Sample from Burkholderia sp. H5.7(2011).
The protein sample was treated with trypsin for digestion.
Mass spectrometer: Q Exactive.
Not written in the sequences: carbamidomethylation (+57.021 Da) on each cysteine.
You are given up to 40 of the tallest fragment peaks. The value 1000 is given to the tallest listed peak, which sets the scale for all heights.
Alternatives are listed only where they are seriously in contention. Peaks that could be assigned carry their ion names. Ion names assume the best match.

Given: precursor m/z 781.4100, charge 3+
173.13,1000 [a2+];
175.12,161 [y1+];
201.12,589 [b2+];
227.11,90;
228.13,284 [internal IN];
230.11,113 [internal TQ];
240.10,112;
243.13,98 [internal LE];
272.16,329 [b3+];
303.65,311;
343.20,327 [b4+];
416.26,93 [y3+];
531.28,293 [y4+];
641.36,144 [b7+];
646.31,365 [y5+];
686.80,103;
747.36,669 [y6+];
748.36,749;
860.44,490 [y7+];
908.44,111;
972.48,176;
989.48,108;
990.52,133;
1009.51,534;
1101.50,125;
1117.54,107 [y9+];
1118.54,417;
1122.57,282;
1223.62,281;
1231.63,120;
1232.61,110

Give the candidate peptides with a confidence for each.
TVAAINALETQIEQLTDDQLR, probability 99%